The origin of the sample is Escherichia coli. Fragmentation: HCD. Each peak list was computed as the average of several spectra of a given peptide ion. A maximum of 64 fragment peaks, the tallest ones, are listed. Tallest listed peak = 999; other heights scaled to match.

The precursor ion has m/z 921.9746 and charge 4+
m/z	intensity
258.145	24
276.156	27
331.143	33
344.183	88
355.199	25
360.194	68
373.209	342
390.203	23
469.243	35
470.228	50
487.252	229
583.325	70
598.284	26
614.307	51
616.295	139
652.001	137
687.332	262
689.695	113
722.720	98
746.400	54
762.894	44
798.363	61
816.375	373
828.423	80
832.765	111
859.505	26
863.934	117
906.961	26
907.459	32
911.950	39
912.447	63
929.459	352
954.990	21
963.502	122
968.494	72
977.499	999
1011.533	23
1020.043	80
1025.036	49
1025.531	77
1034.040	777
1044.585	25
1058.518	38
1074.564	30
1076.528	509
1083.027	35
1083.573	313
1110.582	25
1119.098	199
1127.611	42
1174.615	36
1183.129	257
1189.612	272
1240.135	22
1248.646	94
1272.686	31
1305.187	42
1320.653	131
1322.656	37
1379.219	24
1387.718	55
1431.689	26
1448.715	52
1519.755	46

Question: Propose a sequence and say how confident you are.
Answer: ERVIFLTGQVEDHMANLIVAQMLFLEAENPEK
Conf.: 0.99

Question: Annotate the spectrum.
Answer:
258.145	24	y2-18
276.156	27	y2
331.143	33	internal AQM
344.183	88	unassigned
355.199	25	y3-18
360.194	68	unassigned
373.209	342	y3
390.203	23	internal FLE
469.243	35	y4-18
470.228	50	y4-17
487.252	229	y4
583.325	70	unassigned
598.284	26	y5-18
614.307	51	b16^3
616.295	139	y5
652.001	137	b17^3
687.332	262	y6
689.695	113	b18^3
722.720	98	b19^3
746.400	54	b20^3
762.894	44	b13^2
798.363	61	y7-18
816.375	373	y7
828.423	80	b14^2
832.765	111	b22^3
859.505	26	b7
863.934	117	b15^2
906.961	26	unassigned
907.459	32	unassigned
911.950	39	b16-18^2
912.447	63	b16-18^2 iso1
929.459	352	y8
954.990	21	unassigned
963.502	122	unassigned
968.494	72	b17-18^2
977.499	999	b17^2
1011.533	23	unassigned
1020.043	80	unassigned
1025.036	49	b18-18^2
1025.531	77	b18-17^2
1034.040	777	b18^2
1044.585	25	b9
1058.518	38	y9-18
1074.564	30	b19-18^2
1076.528	509	y9
1083.027	35	unassigned
1083.573	313	b19^2
1110.582	25	b20-17^2
1119.098	199	b20^2
1127.611	42	unassigned
1174.615	36	b21-17^2
1183.129	257	b21^2
1189.612	272	y10
1240.135	22	b22-17^2
1248.646	94	b22^2
1272.686	31	b11
1305.187	42	b23^2
1320.653	131	y11
1322.656	37	unassigned
1379.219	24	unassigned
1387.718	55	b12
1431.689	26	y12-17
1448.715	52	y12
1519.755	46	y13

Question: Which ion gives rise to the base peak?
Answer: At m/z 977.499: b17^2, corresponding to the first 17 residues (ERVIFLTGQVEDHMANL), charge 2+.

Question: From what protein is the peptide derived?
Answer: ATP-dependent Clp protease proteolytic subunit (clpP, P0A6G7), residues 40 to 71.

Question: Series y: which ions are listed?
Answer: y2, y3, y4, y5, y6, y7, y8, y9, y10, y11, y12 and y13.

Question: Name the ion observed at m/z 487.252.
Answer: You are looking at y4 at m/z 487.252, which corresponds to the last 4 residues (NPEK), charge 1+.